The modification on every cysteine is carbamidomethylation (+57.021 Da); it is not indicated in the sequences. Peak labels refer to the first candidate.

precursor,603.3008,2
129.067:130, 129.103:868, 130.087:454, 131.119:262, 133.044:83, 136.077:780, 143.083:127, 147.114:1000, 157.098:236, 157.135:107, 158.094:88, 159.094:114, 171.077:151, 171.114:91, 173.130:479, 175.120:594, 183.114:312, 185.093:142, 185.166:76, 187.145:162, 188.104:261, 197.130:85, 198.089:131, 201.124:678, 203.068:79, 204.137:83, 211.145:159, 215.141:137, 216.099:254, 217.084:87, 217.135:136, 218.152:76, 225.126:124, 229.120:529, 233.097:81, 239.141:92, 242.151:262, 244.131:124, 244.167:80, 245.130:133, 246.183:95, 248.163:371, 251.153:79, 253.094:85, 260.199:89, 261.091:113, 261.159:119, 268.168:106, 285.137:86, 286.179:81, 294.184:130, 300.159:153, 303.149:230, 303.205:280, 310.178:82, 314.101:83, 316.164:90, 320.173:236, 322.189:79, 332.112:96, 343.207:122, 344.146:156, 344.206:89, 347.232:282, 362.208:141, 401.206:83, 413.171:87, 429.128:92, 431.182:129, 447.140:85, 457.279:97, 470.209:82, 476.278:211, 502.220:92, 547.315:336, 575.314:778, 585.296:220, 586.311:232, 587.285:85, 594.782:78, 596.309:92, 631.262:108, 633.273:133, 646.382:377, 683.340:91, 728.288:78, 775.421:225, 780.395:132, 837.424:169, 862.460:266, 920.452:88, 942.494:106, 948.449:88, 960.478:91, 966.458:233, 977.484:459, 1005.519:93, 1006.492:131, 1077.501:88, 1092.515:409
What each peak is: 147.11 = y1 +K; 248.16 = y2 +T; 347.23 = y3 +V; 476.28 = y4 +E; 547.32 = y5 +A; 646.38 = y6 +V; 775.42 = y7 +E; 862.46 = y8 +S; 977.48 = y9 +D; 1092.52 = y10 +D; 229.12 = b2 +LD; 344.15 = b3 +D; 431.18 = b4 +S; 129.10 = y1-H2O; 130.09 = y1-NH3; 413.17 = b4-H2O; 201.12 = a2; 300.16 = internal EVA; 314.10 = internal DSE-H2O; 332.11 = internal DSE; 401.21 = internal AEVT; 447.14 = internal DDSE
Peptide call: LDDSEVAEVTK [secure, 99%]
PTMs: none | Molecular formula: C50H84N12O22 | Theoretical neutral mass: 1204.5823 Da | Intensity explained: 38% | Backbone bonds with an ion: 10 of 10 | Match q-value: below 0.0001 | Measured neutral mass: 1204.587 Da

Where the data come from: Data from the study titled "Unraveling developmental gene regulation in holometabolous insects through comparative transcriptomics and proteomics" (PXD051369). This sample is of Bombyx mori origin. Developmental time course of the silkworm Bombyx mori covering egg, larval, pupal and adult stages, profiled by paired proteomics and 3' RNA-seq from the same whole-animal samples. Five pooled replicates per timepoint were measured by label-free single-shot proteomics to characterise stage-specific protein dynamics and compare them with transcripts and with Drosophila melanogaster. The sample: material: whole animal; time: egg, freshly laid (white); stage: egg. Cleaved with trypsin. How were the spectra acquired? On Orbitrap Exploris 480, using HCD.